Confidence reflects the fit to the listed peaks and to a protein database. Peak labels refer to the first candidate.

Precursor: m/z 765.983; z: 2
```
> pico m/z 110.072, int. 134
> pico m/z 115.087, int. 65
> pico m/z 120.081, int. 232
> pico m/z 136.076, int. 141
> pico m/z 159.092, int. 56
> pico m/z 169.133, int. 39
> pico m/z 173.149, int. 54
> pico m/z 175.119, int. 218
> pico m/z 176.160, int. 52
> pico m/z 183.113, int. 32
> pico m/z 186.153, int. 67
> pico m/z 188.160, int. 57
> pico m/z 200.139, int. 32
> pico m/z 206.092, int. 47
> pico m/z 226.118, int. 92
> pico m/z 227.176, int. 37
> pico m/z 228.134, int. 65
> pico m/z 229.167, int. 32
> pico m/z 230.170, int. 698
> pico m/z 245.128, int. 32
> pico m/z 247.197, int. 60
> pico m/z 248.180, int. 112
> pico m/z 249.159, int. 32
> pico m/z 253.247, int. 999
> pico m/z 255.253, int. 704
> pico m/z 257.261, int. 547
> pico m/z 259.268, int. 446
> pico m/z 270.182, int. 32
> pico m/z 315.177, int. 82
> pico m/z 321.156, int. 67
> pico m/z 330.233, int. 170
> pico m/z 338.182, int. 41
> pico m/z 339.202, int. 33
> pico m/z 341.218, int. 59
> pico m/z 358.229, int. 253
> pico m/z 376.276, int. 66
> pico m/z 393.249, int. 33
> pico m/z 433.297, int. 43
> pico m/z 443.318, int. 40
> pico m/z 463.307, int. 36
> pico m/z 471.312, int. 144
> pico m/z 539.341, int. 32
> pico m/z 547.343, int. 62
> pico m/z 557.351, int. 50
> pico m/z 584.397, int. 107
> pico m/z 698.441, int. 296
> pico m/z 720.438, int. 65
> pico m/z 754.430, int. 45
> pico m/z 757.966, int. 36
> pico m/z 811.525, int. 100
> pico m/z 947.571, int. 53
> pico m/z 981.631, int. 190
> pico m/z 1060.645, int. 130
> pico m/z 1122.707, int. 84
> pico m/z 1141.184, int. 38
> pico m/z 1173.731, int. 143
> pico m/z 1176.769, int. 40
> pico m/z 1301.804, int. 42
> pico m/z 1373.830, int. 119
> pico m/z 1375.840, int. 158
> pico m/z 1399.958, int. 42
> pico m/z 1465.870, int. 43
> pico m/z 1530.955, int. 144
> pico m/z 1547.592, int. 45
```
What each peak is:
175.12 → y1
338.18 → y2
720.44 → y6
947.57 → y8
1060.65 → y9
1173.73 → y10
358.23 → b1
471.31 → b2
584.40 → b3
698.44 → b4
811.53 → b5
981.63 → b7
321.16 → y2-17
330.23 → a1
443.32 → a2
1530.96 → precursor
270.18 → internal LGV
341.22 → internal LLN
136.08 → immonium Y
230.17 → intact tag
Sequences that fit:
* (+229.16)-QLLNILGVIYR	0.99
Chemical formula: C69[13C]4H124N17[15N]O17 | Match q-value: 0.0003 | From protein: Alpha-1,4 glucan phosphorylase (KIW84_054599, A0A9D4WW19) | Residues whose order the peaks leave open: L6-G7, V8-I9

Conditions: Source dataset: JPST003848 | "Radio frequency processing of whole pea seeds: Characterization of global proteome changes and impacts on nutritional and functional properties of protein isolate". Derived from Lathyrus oleraceus subsp. oleraceus. The sample: material: seed protein isolate. Peptides were generated by digestion with trypsin. Which instrument? Q Exactive.